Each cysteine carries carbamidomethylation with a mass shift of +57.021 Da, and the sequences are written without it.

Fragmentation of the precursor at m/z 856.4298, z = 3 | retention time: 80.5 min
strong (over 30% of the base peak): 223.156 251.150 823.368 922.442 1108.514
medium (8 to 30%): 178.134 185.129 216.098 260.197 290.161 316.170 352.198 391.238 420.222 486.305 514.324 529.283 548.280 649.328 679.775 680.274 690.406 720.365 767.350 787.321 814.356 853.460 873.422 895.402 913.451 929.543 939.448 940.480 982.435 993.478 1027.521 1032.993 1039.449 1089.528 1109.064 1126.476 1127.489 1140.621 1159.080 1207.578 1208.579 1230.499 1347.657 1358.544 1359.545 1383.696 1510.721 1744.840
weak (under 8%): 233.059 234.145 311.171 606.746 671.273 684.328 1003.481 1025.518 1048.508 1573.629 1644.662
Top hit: HITPLGGFPHYGEINEDWLMLK
Posterior probability: 90%
Calculated monoisotopic mass: 2566.2679 Da
Error: -0.1 ppm
Matched intensity: 26%
Backbone bonds with an ion: 10 of 21
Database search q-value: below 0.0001
Protein: Ribosomal protein L3 (Esi_0110_0046, D7FHR5)
Protein positions: 337-358
Taxon: Ectocarpus siliculosus
Precursor neutral mass: 2566.268 Da
Order not fixed by the main ion series: H1-I2, P4-L5, G6-F8, P9-H10, G12-I14, N15-D17, W18-L19, L21-K22
Matched peaks:
a2: 223.16
b2: 251.15
y2: 260.20
b3: 352.20
y3: 391.24
b10^2: 529.28
y5: 690.41
b16-NH3^2: 873.42
b17^2: 939.45
y17^2: 1003.48
y8: 1048.51
y20^2: 1159.08
y11: 1347.66
y12: 1510.72
y14: 1744.84

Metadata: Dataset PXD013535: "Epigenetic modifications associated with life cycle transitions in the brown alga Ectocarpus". This one is from Ectocarpus siliculosus. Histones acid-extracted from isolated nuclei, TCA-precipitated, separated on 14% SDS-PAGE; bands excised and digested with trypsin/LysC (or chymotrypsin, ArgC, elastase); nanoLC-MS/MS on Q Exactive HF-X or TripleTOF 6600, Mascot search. The sample: strain: Ec32; material: histones from isolated nuclei; extract: acid-extracted histones, SDS-PAGE gel band, protease digest. Protein digestion was performed with trypsin. MS/MS on Q Exactive HF-X, fragmentation by HCD.